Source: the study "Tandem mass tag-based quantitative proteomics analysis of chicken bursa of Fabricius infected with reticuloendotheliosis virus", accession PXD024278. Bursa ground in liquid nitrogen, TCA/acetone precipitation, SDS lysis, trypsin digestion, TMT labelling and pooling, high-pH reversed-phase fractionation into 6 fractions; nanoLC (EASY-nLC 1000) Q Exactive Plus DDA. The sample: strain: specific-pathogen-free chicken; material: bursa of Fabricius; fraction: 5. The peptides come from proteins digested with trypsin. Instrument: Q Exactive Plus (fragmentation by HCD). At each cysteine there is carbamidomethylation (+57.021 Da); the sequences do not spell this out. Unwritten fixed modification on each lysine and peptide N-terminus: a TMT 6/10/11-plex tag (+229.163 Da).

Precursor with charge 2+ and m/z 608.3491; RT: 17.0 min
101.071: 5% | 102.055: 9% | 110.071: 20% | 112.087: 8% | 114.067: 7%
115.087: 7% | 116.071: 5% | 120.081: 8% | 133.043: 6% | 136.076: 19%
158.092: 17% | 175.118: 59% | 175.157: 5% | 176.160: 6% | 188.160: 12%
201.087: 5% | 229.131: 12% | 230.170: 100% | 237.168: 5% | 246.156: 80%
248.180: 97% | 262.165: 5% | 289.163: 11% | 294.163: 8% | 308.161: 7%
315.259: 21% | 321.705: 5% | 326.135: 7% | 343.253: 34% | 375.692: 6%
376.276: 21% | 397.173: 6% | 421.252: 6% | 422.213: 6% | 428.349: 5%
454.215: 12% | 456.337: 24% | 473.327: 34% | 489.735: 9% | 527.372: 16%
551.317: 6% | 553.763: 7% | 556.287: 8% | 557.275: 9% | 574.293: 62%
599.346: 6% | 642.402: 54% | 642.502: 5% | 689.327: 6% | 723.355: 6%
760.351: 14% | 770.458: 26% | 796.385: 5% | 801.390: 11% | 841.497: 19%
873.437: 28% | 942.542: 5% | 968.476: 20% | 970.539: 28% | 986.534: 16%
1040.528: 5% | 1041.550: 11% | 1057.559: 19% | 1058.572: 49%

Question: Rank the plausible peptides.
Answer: LLADQAEAR
Reliability: almost certain, 99%

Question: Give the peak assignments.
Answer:
* 101.071 = Imm-Q
* 102.055 = Imm-E
* 112.087 = Imm-R-NH3
* 158.092 = y1-NH3+
* 175.118 = y1+
* 201.087 = int(AE)
* 229.131 = y2-NH3+
* 230.170 = cleaved tag
* 246.156 = y2+
* 315.259 = a1+
* 343.253 = b1+
* 456.337 = b2+
* 527.372 = b3+
* 556.287 = y5-H2O+
* 574.293 = y5+
* 599.346 = p-H2O++
* 642.402 = b4+
* 760.351 = y7+
* 770.458 = b5+
* 841.497 = b6+
* 873.437 = y8+
* 942.542 = a7+
* 970.539 = b7+

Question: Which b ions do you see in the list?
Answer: b1, b2, b3, b4, b5, b6 and b7.

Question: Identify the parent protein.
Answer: Ribosomal protein L19 (RPL19, A0A8V0ZSH5), residues 181 to 189; the same sequence is also encoded elsewhere (other genes: 1).